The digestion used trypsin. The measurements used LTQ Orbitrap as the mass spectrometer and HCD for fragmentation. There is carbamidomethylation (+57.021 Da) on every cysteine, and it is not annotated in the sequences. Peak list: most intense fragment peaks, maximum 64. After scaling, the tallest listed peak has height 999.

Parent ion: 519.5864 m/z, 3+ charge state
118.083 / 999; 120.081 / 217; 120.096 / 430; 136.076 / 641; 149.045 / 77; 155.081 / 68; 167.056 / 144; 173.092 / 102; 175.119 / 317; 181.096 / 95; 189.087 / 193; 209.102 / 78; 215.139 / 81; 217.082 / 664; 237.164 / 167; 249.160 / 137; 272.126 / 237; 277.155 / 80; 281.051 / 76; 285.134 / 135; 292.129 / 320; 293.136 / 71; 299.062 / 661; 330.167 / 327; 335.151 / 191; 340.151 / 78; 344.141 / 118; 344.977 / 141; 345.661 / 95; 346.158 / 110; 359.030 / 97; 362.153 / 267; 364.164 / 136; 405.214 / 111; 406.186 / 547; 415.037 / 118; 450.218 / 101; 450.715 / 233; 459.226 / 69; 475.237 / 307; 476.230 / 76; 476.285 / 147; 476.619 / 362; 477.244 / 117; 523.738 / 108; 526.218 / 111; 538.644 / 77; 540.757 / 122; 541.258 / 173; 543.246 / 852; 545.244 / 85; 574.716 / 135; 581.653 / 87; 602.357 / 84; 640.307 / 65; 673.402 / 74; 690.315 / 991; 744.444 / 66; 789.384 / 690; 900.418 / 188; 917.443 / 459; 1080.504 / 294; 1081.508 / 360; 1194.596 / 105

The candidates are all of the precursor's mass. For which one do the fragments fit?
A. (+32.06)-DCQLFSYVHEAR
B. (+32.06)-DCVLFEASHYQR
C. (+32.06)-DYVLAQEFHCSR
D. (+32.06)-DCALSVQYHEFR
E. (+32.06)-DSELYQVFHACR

Final answer: E, (+32.06)-DSELYQVFHACR.

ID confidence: good
Annotated peaks: 690.32 = y5; 543.25 = y4; 789.38 = y6; 217.08 = int SE; 136.08 = imm(Y); 406.19 = y3; 917.44 = y7; 120.10 = a1; 1081.51 = y8 13C; 330.17 = int SEL; 292.13 = int YQ; 175.12 = y1; 1080.50 = y8; 272.13 = y4++; 450.72 = y7-NH3++; 120.08 = imm(F); 189.09 = int SE-CO; 335.15 = y2; 900.42 = y7-NH3; 249.16 = int LY-CO; 364.16 = b3; 285.13 = int FH; 540.76 = y8++; 477.24 = b4; 526.22 = y4-NH3; 405.21 = int LYQ; 346.16 = b3-H2O; 345.66 = y5++; 277.16 = int LY; 209.10 = int HA; 459.23 = y7++; 640.31 = b5